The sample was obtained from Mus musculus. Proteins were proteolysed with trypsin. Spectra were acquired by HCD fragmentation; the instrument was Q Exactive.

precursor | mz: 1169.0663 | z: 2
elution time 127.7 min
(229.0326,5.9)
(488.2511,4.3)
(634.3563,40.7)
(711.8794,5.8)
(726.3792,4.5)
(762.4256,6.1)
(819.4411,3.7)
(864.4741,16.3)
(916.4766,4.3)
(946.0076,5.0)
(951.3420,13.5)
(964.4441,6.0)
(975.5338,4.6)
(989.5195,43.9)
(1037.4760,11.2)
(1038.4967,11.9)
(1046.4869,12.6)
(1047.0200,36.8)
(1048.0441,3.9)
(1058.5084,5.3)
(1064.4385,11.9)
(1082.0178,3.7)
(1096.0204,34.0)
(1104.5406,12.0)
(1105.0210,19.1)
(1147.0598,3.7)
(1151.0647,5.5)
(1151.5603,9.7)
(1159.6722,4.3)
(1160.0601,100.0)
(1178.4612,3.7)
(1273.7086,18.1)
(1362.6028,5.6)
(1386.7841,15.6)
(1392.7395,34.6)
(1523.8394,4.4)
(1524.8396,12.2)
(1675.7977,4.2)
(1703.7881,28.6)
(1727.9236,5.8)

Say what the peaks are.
{"p-H2O^2": 1160.0601, "y(18)^2": 989.5195, "y(6)": 634.3563, "y(19)^2": 1047.0200, "b(20)^2": 1096.0204, "b(15)": 1703.7881, "y(12)": 1273.7086, "y(16)^2": 864.4741, "y(13)": 1386.7841, "b(8)": 951.3420, "b(19)^2": 1046.4869, "y(20)^2": 1104.5406, "b(9)": 1064.4385, "b(19)-H2O^2": 1037.4760, "y(7)": 762.4256, "b(18)-NH3^2": 964.4441, "y(16)": 1727.9236, "b(12)": 1362.6028, "y(17)^2": 946.0076, "y(9)": 975.5338, "y(14)": 1523.8394, "PGSFV internal": 488.2511, "y(11)": 1159.6722, "a(15)": 1675.7977, "y(8)": 819.4411, "b(10)": 1178.4612}

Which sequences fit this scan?
EDDSYGFHLNAIRGQPGSFVK
Confidence: 99%
Close rivals: -

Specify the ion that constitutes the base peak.
You are looking at p-H2O^2 at m/z 1160.0601, which corresponds to the whole peptide after loss of water.

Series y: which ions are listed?
y6, y7, y8, y9, y11, y12, y13, y14, y16, y17, y18, y19 and y20.

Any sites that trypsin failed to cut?
Missed sites: 1, after R13.

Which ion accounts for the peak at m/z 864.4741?
You are looking at y(16)^2 at m/z 864.4741, which corresponds to the last 16 residues (GFHLNAIRGQPGSFVK), charge 2+.